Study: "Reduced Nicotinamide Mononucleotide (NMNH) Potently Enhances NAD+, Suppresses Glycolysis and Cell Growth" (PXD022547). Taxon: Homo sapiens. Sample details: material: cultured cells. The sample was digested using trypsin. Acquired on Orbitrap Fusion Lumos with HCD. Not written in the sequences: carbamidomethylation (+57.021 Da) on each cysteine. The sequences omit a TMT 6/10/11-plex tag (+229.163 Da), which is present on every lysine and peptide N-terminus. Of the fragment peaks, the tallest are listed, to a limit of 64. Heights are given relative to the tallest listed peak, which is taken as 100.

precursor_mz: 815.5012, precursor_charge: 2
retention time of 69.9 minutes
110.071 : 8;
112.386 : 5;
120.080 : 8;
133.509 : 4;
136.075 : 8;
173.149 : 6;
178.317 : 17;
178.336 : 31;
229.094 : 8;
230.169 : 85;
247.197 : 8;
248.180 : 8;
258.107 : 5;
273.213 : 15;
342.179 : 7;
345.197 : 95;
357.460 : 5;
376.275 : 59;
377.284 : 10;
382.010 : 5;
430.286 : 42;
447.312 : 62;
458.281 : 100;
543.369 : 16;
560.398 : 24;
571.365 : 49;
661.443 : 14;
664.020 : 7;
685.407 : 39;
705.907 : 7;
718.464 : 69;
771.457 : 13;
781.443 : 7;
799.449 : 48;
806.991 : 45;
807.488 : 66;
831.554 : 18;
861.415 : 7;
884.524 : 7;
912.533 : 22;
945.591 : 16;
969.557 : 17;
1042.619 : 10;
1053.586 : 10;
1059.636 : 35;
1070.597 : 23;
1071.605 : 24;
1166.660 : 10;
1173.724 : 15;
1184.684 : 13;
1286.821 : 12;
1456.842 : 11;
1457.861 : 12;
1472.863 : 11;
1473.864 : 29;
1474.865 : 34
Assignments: 376.28 y1 +K; 447.31 y2 +A; 560.40 y3 +I; 661.44 y4 +T; 718.46 y5 +G; 831.55 y6 +L; 945.59 y7 +N; 1059.64 y8 +N; 345.20 b1 +D; 458.28 b2 +L; 571.37 b3 +I; 685.41 b4 +N; 799.45 b5 +N; 912.53 b6 +L; 969.56 b7 +G; 1070.60 b8 +T; 781.44 b5-H2O; 1166.66 b9-NH3; 430.29 a2; 543.37 a3; 771.46 a5; 806.99 precursor-NH3++; 229.09 NN internal; 342.18 INN internal; 230.17 cleaved tag; 807.49 precursor-NH3++ 13C; 1071.61 b8 13C
Candidates, best first:
1. DLINNLGTIAK: 99%
PTMs: only the fixed ones | Chemical formula: C67[13C]8H130N16[15N]2O21 | Mass error: +0.7 ppm | Bond coverage: 10 of 10 | Measured neutral mass: 1628.988 Da